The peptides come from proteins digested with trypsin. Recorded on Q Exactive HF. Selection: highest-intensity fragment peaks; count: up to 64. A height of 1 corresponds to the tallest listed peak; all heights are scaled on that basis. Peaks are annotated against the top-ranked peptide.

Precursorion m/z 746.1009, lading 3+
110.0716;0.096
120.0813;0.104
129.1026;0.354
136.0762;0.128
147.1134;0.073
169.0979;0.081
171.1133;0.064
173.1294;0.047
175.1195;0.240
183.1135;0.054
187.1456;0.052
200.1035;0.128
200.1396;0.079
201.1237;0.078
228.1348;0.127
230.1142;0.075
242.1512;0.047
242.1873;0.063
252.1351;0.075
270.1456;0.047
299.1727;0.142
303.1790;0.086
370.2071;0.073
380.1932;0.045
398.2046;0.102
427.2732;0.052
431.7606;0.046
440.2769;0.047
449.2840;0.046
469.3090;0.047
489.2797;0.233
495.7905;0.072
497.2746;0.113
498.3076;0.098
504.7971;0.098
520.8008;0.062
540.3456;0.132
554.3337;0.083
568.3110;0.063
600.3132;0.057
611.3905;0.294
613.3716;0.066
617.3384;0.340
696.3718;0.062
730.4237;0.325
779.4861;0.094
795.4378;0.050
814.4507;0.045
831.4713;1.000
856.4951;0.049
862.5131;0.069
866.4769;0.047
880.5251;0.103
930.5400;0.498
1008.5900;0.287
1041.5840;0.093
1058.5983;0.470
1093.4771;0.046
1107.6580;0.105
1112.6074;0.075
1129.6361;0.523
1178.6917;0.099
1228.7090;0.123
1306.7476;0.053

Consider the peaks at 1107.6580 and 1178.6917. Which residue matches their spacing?
Spacing 71.0337 -> alanine (A), residue mass 71.0371.

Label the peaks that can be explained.
y7 831.4713
y10 1129.6361
y8 930.5400
y9 1058.5983
y5 617.3384
y6 730.4237
b7 611.3905
b11 1008.5900
y1 175.1195
y4 489.2797
QVA internal 299.1727
AQ internal 200.1035
QV internal 228.1348
y11 1228.7090
PATQV internal 497.2746
b12 1107.6580
b10 880.5251
PATQ internal 398.2046
b13 1178.6917
b11(2+) 504.7971
b9 779.4861
y2 303.1790
b12(2+) 554.3337
AP internal 169.0979
KA internal 200.1396
VT internal 201.1237
TQ internal 230.1142
PAT-H2O internal 252.1351
y10-NH3 1112.6074
b11-H2O(2+) 495.7905
b10-H2O 862.5131
VA internal 171.1133
b2 242.1873
PATQVA internal 568.3110
y9-H2O(2+) 520.8008
y5-NH3 600.3132
VT-H2O internal 183.1135
b14 1306.7476
VT-CO internal 173.1294
PAT internal 270.1456
LQ internal 242.1512
b10-H2O(2+) 431.7606
y7-NH3 814.4507

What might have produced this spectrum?
LKAGVAAPATQVAQVTLQSVQR (0.99)

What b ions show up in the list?
b2, b7, b9, b10, b11, b12, b13 and b14.

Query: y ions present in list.
y1, y2, y4, y5, y6, y7, y8, y9, y10 and y11.

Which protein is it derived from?
Plectin (PLEC, Q15149), residues 629 to 650.

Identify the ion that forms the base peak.
The signal at m/z 831.4713 is annotated y7: the last 7 residues (TLQSVQR), charge 1+.